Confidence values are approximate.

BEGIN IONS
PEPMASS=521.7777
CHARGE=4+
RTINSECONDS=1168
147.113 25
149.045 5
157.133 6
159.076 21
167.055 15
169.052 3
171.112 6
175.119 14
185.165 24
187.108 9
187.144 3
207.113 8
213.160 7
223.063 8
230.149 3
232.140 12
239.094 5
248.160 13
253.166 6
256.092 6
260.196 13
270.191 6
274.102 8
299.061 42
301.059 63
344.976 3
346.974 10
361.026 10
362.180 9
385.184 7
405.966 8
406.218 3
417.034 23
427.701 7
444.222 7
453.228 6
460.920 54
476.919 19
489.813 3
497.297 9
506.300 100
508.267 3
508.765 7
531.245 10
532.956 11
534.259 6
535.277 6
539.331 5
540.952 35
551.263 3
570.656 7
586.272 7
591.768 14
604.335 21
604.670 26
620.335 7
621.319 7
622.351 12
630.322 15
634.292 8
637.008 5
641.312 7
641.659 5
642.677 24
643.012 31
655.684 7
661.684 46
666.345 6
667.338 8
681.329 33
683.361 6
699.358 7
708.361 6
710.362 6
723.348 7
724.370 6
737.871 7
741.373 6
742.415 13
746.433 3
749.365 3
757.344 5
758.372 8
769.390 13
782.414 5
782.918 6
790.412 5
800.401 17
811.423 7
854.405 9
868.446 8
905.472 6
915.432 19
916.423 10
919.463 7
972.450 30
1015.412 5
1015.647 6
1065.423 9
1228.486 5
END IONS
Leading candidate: TGDTIWRQDLRPAAGPTTK
Reliability: confident
Chemical formula: C90H146N28O29 | Mass error: +0.3 ppm | Matched intensity: 31% | Cleavages seen: 10 of 18 | Precursor neutral mass: 2083.082 Da | Residues the ladder does not order: W6-D9, L10-R11, P12-P16
Annotation: 147.113 y1, 159.076 b2, 230.149 y2-H2O, 248.160 y2, 256.092 b3-H2O, 274.102 b3, 497.297 y10-H2O 2+, 506.300 y10 2+, 532.956 y14 3+, 570.656 y15 3+, 586.272 WRQD internal, 604.335 y16 3+, 604.670 y16 3+ 13C, 642.677 y17 3+, 643.012 y17 3+ 13C, 661.684 y18 3+, 742.415 y8, 790.412 y14-NH3 2+, 868.446 b16 2+

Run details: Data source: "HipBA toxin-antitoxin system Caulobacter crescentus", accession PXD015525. The sample is from Caulobacter vibrioides NA1000. The proteins underwent trypsin digestion. Spectra were recorded on Q Exactive using HCD fragmentation.